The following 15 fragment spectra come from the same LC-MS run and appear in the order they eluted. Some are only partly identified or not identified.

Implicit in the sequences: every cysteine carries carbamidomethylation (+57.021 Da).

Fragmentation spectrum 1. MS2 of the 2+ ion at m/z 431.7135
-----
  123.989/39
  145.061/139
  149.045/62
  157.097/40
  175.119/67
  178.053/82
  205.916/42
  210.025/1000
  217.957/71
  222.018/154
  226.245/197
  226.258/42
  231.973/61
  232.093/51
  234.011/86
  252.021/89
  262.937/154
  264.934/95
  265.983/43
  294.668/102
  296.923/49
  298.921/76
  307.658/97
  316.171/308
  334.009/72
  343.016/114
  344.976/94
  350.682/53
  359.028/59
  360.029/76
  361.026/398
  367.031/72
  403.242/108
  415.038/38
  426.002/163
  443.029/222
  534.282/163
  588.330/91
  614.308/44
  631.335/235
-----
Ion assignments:
316.171	y5++
631.335	y5
534.282	y4
145.061	b2
403.242	y3
307.658	y5-NH3++
175.119	y1
350.682	y6-H2O++
232.093	b3
614.308	y5-NH3
Potential peptides:
  SGSPMAR[Deamidated]R - strong
Modifications: citrullination on R7
Chemical formula: C33H59N13O12S

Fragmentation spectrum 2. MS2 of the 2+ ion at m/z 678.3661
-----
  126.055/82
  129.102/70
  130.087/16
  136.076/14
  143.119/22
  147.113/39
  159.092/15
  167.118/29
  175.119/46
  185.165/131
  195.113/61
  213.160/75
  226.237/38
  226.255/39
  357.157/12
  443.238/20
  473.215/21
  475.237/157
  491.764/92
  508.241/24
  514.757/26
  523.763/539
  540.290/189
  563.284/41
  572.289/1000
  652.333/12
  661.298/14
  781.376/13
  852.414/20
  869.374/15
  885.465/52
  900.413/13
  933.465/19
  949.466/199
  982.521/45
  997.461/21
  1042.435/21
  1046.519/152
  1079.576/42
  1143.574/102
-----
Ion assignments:
572.289	y10++
523.763	y9++
949.466	y8
540.290	y10-CH4SO++
475.237	y8++
1046.519	y9
185.165	a2
1143.574	y10
491.764	y9-CH4SO++
213.160	b2
129.102	y1-H2O
195.113	PP internal
885.465	y8-CH4SO
982.521	y9-CH4SO
1079.576	y10-CH4SO
563.284	y10-H2O++
147.113	y1
167.118	PP-CO internal
514.757	y9-H2O++
852.414	y7
443.238	y8-CH4SO++
130.087	y1-NH3
781.376	y6
652.333	y5
Potential peptides:
  VLPPPAEEM[Oxidation]TKK - very strong
Modifications: oxidation on M9
Chemical formula: C60H102N14O19S
Peptide ends: one end was not made by the enzyme

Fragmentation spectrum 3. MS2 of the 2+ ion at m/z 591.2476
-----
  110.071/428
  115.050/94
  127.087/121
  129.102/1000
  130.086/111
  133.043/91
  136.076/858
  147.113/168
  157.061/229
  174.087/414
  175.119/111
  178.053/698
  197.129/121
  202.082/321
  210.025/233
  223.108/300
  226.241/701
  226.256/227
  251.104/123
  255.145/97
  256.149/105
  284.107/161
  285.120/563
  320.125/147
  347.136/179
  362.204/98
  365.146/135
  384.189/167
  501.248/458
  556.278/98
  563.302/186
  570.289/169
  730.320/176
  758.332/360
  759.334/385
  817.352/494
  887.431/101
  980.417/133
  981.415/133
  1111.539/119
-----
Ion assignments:
136.076	Imm-Y
285.120	y2
817.352	y7
110.071	Imm-H
174.087	a2
202.082	b2
347.136	b3-H2O
730.320	y6
570.289	y5
384.189	y3
365.146	b3
981.415	y8 13C
980.417	y8
133.043	Imm-C(cam)
Potential peptides:
  NSYSCSVVHE - very strong
Modifications: only the fixed ones
Chemical formula: C48H72N14O19S
Peptide ends: one end was not made by the enzyme

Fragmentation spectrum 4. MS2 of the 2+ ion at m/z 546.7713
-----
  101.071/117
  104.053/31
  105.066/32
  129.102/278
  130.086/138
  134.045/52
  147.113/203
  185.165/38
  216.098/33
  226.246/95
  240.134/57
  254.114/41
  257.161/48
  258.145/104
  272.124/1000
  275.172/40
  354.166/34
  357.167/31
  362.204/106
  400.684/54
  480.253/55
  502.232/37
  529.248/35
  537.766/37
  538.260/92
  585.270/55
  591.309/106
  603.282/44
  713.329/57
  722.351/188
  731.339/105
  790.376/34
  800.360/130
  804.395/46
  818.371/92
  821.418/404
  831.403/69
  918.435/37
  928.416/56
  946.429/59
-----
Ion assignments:
129.102	y1-H2O
147.113	y1
130.086	y1-NH3
800.360	b7-H2O
101.071	Imm-Q
362.204	y3
731.339	b6
258.145	y2-NH3
818.371	b7
538.260	precursor-NH3++
946.429	b8
713.329	b6-H2O
928.416	b8-H2O
585.270	b5-H2O
257.161	y2-H2O
603.282	b5
275.172	y2
918.435	a8
537.766	precursor-H2O++
790.376	a7
216.098	a2
104.053	Imm-M
Potential peptides:
  ENVM[Oxidation]LQSQK - very weak
  KGDATQ[Deamidated]LACK - very weak

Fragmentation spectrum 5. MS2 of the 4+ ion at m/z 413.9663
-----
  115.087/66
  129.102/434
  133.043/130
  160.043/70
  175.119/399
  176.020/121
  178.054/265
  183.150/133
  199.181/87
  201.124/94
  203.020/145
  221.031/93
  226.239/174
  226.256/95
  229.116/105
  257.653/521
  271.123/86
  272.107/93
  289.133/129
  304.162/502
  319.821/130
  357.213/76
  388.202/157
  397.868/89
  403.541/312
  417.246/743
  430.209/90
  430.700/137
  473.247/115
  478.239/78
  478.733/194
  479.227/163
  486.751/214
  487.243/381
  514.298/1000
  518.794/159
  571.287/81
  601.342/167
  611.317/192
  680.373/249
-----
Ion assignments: nothing assigned
Potential peptides: no reliable match

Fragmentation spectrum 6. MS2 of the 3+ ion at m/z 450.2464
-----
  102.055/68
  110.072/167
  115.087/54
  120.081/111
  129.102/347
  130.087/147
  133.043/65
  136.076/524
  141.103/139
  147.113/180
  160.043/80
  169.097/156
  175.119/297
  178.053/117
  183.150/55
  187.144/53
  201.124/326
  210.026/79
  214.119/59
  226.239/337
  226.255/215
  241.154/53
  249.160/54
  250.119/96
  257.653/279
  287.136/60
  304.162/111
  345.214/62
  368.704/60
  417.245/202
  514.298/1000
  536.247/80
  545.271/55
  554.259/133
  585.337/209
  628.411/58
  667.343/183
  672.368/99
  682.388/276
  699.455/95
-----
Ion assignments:
514.298	y4
175.119	y1
257.653	y4++
682.388	y6
585.337	y5
417.245	y3
667.343	b6
169.097	PA internal
141.103	PA-CO internal
554.259	b5
304.162	y2
536.247	b5-H2O
102.055	Imm-E
287.136	y2-NH3
214.119	b2
Potential peptides:
  VNN[Ammonia-loss]KDLPAPIER - moderate

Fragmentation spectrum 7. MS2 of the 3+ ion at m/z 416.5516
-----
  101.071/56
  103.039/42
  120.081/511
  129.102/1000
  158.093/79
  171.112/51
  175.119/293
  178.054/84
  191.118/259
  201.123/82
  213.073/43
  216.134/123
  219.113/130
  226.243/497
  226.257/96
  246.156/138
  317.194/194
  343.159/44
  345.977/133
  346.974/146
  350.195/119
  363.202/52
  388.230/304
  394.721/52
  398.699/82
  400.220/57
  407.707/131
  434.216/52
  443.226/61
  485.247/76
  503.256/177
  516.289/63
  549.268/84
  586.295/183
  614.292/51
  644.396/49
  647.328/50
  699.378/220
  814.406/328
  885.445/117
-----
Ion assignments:
120.081	Imm-F
814.406	y8
388.230	y4
175.119	y1
191.118	FA-CO internal
699.378	y7
317.194	y3
586.295	y6
503.256	y5
246.156	y2
407.707	y8++
219.113	FA internal
216.134	b2
350.195	y7++
885.445	y9
549.268	b5
398.699	y8-H2O++
158.093	y1-NH3
485.247	y5-H2O
443.226	y9++
363.202	b3
434.216	y9-H2O++
Potential peptides:
  SKFADLT[Dehydrated]DAAAR - moderate
  SKFADLTD[Dehydrated]AAAR - very weak

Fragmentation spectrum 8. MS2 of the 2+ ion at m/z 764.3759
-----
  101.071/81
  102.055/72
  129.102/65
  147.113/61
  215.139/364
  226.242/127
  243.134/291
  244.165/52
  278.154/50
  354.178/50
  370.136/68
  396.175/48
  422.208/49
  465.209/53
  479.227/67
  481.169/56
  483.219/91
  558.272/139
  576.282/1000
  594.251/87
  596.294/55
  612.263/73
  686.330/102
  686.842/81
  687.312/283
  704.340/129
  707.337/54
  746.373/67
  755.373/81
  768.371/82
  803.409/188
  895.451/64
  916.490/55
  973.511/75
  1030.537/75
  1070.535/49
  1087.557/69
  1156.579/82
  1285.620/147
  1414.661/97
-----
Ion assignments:
576.282	y6
215.139	a2
243.134	b2
687.312	y7-NH3
803.409	y8
1285.620	y14
558.272	y6-H2O
704.340	y7
686.330	y7-H2O
1414.661	y15
594.251	b7-H2O
1156.579	y13
101.071	Imm-Q
755.373	precursor-H2O++
973.511	y10
1030.537	y11
612.263	b7
102.055	Imm-E
1087.557	y12
479.227	y5
129.102	y1-H2O
147.113	y1
916.490	y9
707.337	b8-H2O
278.154	y2
1070.535	y12-NH3
422.208	y4
Potential peptides:
  LEES[Dehydrated]GGGLVQPGGSMK - moderate
  LEE[Dehydrated]SGGGLVQPGGSMK - very weak

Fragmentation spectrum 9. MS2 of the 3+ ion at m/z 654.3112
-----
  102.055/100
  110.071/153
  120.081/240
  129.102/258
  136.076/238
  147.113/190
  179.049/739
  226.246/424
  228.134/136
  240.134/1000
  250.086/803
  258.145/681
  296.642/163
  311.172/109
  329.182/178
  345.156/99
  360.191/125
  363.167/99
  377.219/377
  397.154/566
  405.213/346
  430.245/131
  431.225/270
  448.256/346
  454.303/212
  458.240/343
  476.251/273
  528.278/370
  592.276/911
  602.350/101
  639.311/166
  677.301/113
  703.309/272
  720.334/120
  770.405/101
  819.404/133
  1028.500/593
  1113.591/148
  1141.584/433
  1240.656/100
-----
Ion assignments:
129.102	y1-H2O
147.113	y1
110.071	Imm-H
677.301	b6
102.055	Imm-E
Potential peptides:
  QQ[Ammonia-loss]TQHAVEGDCDIHVLK - very weak
  Q[Ammonia-loss]QTQHAVEGDCDIHVLK - very weak
  QQTQ[Ammonia-loss]HAVEGDCDIHVLK - very weak

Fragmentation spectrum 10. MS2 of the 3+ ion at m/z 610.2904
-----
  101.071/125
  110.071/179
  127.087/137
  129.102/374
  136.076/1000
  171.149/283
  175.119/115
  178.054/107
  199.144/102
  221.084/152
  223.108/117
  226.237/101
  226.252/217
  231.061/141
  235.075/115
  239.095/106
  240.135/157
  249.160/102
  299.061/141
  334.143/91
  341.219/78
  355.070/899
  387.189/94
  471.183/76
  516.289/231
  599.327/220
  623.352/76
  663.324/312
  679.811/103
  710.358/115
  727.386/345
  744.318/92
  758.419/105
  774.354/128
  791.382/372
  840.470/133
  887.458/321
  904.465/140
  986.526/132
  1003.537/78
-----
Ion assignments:
136.076	Imm-Y
791.382	y6
727.386	y6-CH4SO
663.324	y5
516.289	y4
599.327	y5-CH4SO
231.061	b2
904.465	y7
840.470	y7-CH4SO
774.354	y6-NH3
101.071	Imm-Q
175.119	y1
744.318	b7-H2O
1003.537	y8-CH4SO
471.183	b4-H2O
Potential peptides:
  DDSK[Carbamyl]SSVYLQM[Oxidation]NNLR - weak

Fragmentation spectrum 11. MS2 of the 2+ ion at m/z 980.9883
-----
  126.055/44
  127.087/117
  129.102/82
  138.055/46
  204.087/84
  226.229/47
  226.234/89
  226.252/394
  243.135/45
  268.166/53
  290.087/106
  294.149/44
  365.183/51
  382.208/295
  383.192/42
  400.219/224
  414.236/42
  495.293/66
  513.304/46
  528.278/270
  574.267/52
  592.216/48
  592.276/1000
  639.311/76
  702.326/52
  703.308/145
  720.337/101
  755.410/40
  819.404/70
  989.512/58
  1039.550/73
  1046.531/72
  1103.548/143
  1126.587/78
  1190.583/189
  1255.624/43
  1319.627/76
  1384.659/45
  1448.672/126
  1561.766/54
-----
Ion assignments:
592.276	y6
382.208	b3-H2O
400.219	b3
1190.583	y13
703.308	y7-NH3
1103.548	y12
1448.672	y15
720.337	y7
129.102	y1-H2O
1319.627	y14
1046.531	y11
819.404	y8
495.293	b4-H2O
989.512	y10
1561.766	y16
702.326	y7-H2O
574.267	y6-H2O
365.183	y3
513.304	b4
243.135	LE internal
414.236	K[Carbamyl]LE internal
383.192	b3-NH3
Potential peptides:
  EVK[Carbamyl]LEESGGGLVQP[Oxidation]GGSMK - moderate
  EVK[Carbamyl]LEESGGGLVQPGGSM[Oxidation]K - very weak

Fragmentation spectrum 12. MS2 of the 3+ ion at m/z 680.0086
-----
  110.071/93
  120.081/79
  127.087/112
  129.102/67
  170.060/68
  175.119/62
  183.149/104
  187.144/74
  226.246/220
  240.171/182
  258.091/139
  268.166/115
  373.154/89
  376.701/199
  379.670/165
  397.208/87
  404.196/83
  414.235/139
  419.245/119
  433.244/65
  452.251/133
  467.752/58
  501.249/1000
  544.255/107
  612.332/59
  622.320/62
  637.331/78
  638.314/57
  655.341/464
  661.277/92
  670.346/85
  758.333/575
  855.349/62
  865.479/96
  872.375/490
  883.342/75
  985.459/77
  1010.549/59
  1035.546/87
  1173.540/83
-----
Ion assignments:
501.249	y4
758.333	y6
872.375	y7
655.341	b6
376.701	b7++
379.670	y6++
414.235	b3
258.091	PC internal
452.251	PSGPI internal
268.166	b2-NH3
865.479	b8
661.277	y5
1035.546	b10-H2O
397.208	b3-NH3
404.196	y3
1173.540	y10
637.331	b6-H2O
985.459	y8
129.102	y1-H2O
433.244	b8++
855.349	y7-NH3
467.752	b9-H2O++
638.314	b6-NH3
Potential peptides:
  [Carbamyl]-KLEPSGPISTINPCPPCK - moderate

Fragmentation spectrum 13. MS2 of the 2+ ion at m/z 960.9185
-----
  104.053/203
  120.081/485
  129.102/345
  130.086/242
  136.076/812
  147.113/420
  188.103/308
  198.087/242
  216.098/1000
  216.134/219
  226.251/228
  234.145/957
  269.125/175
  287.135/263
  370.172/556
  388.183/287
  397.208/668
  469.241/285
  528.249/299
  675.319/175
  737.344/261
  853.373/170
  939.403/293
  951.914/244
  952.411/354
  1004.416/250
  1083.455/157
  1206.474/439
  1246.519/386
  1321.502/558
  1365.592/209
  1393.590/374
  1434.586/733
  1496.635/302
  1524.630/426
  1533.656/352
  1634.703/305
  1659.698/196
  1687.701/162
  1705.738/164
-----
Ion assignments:
216.098	b2
234.145	y2
136.076	Imm-Y
1434.586	y12
397.208	y3
1321.502	y11
370.172	b4-H2O
120.081	Imm-F
1524.630	b14
147.113	y1
1246.519	b12
1393.590	b13
952.411	precursor-NH3++
1533.656	y13
129.102	y1-H2O
188.103	a2
1634.703	y14
1496.635	a14
528.249	y4
939.403	b9
388.183	b4
469.241	b5-H2O
287.135	b3
737.344	b7
951.914	precursor-H2O++
198.087	b2-H2O
130.086	y1-NH3
216.134	y2-H2O
1365.592	a13
104.053	Imm-M
1659.698	a15
269.125	b3-H2O
675.319	y5
853.373	y15++
1705.738	y15
1687.701	b15
1083.455	b11
Potential peptides:
  NTATVLDSDGSYFMYSK + a sodium ion in place of a proton (+21.982 Da) (site open) - strong

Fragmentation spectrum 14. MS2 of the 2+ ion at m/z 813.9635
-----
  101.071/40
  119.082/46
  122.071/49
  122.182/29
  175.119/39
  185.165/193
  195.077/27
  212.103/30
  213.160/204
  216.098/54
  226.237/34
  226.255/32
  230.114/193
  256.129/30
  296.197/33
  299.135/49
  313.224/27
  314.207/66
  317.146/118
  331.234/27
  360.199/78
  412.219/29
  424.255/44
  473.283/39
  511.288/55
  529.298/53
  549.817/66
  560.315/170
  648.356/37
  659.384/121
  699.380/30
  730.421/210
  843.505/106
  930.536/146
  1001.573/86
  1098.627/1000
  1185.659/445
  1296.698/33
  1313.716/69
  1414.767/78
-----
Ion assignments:
1098.627	y11
1185.659	y12
730.421	y7
213.160	b2
185.165	a2
230.114	TQ internal
560.315	y5
930.536	y9
659.384	y6
317.146	TQS internal
843.505	y8
1001.573	y10
360.199	y3
1414.767	y14
1313.716	y13
549.817	y11++
314.207	b3
511.288	b5-H2O
216.098	QS internal
529.298	b5
299.135	TQS-H2O internal
424.255	b4-H2O
101.071	Imm-Q
175.119	y1
473.283	y4
648.356	y13-H2O++
1296.698	y13-NH3
296.197	b3-H2O
256.129	SPA internal
212.103	TQ-H2O internal
Potential peptides:
  VLTQSPASLAVSLGQR - very strong
Modifications: none
Chemical formula: C70H123N21O23
Peptide ends: one end was not made by the enzyme

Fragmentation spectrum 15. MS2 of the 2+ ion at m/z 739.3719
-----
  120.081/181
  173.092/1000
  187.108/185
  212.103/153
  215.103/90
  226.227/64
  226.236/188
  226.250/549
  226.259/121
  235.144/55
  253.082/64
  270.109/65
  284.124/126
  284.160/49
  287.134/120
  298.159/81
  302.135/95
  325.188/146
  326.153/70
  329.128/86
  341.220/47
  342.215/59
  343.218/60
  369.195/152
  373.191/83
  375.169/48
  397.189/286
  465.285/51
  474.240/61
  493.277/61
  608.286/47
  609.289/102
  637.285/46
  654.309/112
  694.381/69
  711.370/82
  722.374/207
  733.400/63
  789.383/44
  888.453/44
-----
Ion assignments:
173.092	y2
187.108	a2
120.081	Imm-F
284.124	b3-H2O
287.134	y3
302.135	b3
215.103	b2
373.191	CLV internal
270.109	y3-NH3
474.240	TCLV internal
375.169	LTC internal
888.453	b8
789.383	b7
Potential peptides:
  DVSLTCLVVGFNPG - strong
Modifications: only the fixed ones
Chemical formula: C65H104N16O21S
Peptide ends: one end was not made by the enzyme

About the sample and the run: The sample is from Homo sapiens. Conditions of this sample: material: spinal cord. Protein digestion was performed with trypsin. Spectra were recorded on Orbitrap Exploris 480 using HCD fragmentation.